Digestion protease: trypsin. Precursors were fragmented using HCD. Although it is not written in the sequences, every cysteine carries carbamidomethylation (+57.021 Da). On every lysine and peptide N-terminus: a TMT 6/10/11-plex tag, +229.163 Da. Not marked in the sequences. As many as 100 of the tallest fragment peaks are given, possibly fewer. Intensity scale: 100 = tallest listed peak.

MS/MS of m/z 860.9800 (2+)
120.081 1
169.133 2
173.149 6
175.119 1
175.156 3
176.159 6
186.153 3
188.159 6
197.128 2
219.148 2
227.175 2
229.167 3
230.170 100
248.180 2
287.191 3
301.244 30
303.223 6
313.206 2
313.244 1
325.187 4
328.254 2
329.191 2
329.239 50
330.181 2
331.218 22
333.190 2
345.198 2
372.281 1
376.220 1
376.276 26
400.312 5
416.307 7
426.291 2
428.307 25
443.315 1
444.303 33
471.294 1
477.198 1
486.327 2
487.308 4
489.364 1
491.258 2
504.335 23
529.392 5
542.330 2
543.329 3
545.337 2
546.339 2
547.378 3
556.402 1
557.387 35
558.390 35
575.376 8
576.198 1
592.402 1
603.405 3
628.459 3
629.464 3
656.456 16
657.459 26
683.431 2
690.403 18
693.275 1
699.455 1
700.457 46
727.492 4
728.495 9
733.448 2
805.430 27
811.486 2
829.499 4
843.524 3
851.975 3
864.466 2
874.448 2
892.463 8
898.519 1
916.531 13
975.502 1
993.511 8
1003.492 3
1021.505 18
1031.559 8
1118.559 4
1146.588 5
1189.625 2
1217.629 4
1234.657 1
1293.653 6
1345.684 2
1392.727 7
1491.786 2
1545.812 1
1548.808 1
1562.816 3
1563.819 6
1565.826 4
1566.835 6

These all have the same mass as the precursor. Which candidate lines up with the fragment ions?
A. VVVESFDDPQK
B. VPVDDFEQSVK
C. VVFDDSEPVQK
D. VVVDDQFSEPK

The peptide is VVFDDSEPVQK (C).

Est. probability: 0.99
Matched peaks:
| m/z | ion |
|---|---|
| 120.08 | imm F |
| 169.13 | internal PV-CO |
| 197.13 | internal PV |
| 230.17 | whole tag |
| 301.24 | a1 |
| 325.19 | internal PVQ |
| 329.24 | b1 |
| 376.28 | y1 |
| 400.31 | a2 |
| 428.31 | b2 |
| 477.20 | internal VFDD |
| 486.33 | y2-H2O |
| 487.31 | y2-NH3 |
| 504.34 | y2 |
| 547.38 | a3 |
| 575.38 | b3 |
| 603.41 | y3 |
| 683.43 | y4-NH3 |
| 690.40 | b4 |
| 700.46 | y4 |
| 805.43 | b5 |
| 811.49 | y5-H2O |
| 829.50 | y5 |
| 851.98 | p-H2O^2 |
| 864.47 | a6 |
| 874.45 | b6-H2O |
| 892.46 | b6 |
| 898.52 | y6-H2O |
| 916.53 | y6 |
| 993.51 | a7 |
| 1003.49 | b7-H2O |
| 1021.51 | b7 |
| 1031.56 | y7 |
| 1118.56 | b8 |
| 1146.59 | y8 |
| 1189.63 | a9 |
| 1217.63 | b9 |
| 1293.65 | y9 |
| 1345.68 | b10 |
| 1392.73 | y10 |